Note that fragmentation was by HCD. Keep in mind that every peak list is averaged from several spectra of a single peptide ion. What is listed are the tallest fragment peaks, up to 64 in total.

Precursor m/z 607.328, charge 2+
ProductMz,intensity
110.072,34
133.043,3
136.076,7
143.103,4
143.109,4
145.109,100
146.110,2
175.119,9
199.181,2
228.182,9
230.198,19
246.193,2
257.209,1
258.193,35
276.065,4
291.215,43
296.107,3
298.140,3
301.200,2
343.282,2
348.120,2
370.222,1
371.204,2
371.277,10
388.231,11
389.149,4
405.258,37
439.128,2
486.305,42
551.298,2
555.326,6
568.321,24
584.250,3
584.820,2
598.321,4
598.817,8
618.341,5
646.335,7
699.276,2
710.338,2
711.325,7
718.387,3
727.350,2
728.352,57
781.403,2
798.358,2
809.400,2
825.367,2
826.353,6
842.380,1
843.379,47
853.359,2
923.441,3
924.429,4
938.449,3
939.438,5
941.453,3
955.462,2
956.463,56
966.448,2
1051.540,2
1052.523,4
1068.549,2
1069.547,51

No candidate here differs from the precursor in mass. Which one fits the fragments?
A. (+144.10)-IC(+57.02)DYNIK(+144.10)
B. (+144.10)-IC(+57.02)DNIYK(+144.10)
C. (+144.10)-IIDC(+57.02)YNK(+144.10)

Choose C, (+144.10)-IIDC(+57.02)YNK(+144.10). b and y ion matches: 4 for A, 4 for B and 12 for C.

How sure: 0.99
Labelled peaks:
| m/z | ion |
|---|---|
| 291.215 | y(1) |
| 405.258 | y(2) |
| 568.321 | y(3) |
| 728.352 | y(4) |
| 843.379 | y(5) |
| 956.463 | y(6) |
| 258.193 | b(1) |
| 371.277 | b(2) |
| 486.305 | b(3) |
| 646.335 | b(4) |
| 809.400 | b(5) |
| 923.441 | b(6) |
| 388.231 | y(2)-17 |
| 551.298 | y(3)-17 |
| 710.338 | y(4)-18 |
| 711.325 | y(4)-17 |
| 825.367 | y(5)-18 |
| 826.353 | y(5)-17 |
| 938.449 | y(6)-18 |
| 939.438 | y(6)-17 |
| 230.198 | a(1) |
| 343.282 | a(2) |
| 618.341 | a(4) |
| 781.403 | a(5) |
| 598.321 | parent-18^2 |
| 598.817 | parent-17^2 |
| 276.065 | int DC(+57.02) |
| 389.149 | int IDC(+57.02) |
| 439.128 | int DC(+57.02)Y |
| 133.043 | C(cam) immonium |
| 136.076 | Y immonium |
| 145.109 | cleaved tag |
| 146.110 | cleaved tag iso1 |